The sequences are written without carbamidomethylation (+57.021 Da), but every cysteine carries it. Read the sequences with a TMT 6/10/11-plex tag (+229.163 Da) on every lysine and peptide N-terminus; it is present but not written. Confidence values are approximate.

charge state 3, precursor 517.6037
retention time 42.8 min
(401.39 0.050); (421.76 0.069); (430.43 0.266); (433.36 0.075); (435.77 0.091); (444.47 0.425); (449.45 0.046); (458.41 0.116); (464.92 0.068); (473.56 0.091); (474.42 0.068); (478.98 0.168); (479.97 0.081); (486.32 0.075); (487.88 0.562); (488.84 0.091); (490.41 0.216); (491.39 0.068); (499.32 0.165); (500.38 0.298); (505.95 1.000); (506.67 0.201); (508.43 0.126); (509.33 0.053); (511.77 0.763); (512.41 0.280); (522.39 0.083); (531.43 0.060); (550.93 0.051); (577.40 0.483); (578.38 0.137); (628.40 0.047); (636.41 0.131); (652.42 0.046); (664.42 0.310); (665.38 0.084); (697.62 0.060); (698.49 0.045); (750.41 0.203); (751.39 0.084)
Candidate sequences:
#1 NYENHSSGGK 99%
Modifications: only the fixed ones | Chemical formula: C60[13C]8H105N17[15N]2O22 | Theoretical neutral mass: 1549.7891 Da | Error: +0.1 ppm | Bonds covered: 6 of 9 | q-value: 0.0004 | Protein match: Cell surface hyaluronidase CEMIP2 (CEMIP2, Q9UHN6) | Protein positions: 367-376 | Taxon: Homo sapiens | Precursor neutral mass: 1549.789 Da | Order not shown by the fragments: N1-E3, G9-K10
Matched peaks:
(401.39 0.050) = y6++; (421.76 0.069) = ?; (430.43 0.266) = ?; (433.36 0.075) = y2; (435.77 0.091) = ?; (444.47 0.425) = b5++; (449.45 0.046) = ?; (458.41 0.116) = y7++; (464.92 0.068) = ?; (473.56 0.091) = ?; (474.42 0.068) = ?; (478.98 0.168) = ?; (479.97 0.081) = ?; (486.32 0.075) = ?; (487.88 0.562) = b6++; (488.84 0.091) = ?; (490.41 0.216) = y3; (491.39 0.068) = y3 isotope; (499.32 0.165) = ?; (500.38 0.298) = ?; (505.95 1.000) = ?; (506.67 0.201) = ?; (508.43 0.126) = ?; (509.33 0.053) = ?; (511.77 0.763) = precursor-H2O+++; (512.41 0.280) = ?; (522.39 0.083) = b7-H2O++; (531.43 0.060) = b7++; (550.93 0.051) = ?; (577.40 0.483) = y4; (578.38 0.137) = y4 isotope; (628.40 0.047) = ?; (636.41 0.131) = b3; (652.42 0.046) = ?; (664.42 0.310) = y5; (665.38 0.084) = y5 isotope; (697.62 0.060) = ?; (698.49 0.045) = ?; (750.41 0.203) = b4; (751.39 0.084) = b4 isotope

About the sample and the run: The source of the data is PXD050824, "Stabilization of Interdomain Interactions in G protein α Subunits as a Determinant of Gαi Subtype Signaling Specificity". The sample was taken from Homo sapiens. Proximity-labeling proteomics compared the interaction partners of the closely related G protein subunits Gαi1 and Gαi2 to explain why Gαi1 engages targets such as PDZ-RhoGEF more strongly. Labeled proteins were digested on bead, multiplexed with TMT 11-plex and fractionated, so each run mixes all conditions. On-bead tryptic digestion of proximity-labeled proteins, TMT 11-plex labeling, high-pH reversed-phase fractionation into eight fractions; nanoLC C18 50 cm, Orbitrap Fusion with multinotch SPS-MS3 quantitation. The peptides result from digestion with trypsin. Fragmentation: CID; instrument: Orbitrap Fusion. MS2 resolution: low (0.5 m/z tolerance).